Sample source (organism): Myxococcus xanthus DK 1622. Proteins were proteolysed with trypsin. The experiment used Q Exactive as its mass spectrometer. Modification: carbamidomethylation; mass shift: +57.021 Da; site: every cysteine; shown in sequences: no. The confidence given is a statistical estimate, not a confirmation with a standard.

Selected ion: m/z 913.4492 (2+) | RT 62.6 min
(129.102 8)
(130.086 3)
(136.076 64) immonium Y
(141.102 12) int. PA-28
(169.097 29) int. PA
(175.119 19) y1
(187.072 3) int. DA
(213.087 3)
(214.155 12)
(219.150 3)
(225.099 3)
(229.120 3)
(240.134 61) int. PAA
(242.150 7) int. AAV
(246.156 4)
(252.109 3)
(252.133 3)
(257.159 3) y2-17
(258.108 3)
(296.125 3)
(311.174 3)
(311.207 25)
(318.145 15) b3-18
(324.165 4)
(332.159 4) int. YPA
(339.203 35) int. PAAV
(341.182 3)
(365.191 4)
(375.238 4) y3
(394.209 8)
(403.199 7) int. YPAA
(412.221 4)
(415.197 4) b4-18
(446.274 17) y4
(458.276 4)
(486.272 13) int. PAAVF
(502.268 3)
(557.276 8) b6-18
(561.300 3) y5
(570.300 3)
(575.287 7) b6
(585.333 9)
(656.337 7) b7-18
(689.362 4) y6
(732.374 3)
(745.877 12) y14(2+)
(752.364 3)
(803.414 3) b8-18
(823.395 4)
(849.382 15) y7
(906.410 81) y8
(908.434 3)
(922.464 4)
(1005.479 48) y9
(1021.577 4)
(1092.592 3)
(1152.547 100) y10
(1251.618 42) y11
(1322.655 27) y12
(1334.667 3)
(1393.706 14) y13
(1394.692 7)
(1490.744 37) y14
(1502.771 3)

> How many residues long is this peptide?
It contains 17 residues.

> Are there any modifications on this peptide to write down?
Nope.

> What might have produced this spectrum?
ATYPAAVFVGCQDATVR
Assignment confidence: very high, 99%

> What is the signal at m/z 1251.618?
The ion y11 accounts for m/z 1251.618: the last 11 residues (VFVGCQDATVR), charge 1+.

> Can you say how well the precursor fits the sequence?
The theoretical value, m/z 913.4487, yields a relative error of +0.5 ppm.

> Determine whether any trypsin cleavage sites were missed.
None.

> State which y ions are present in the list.
y1, y3, y4, y5, y6, y7, y8, y9, y10, y11, y12, y13 and y14.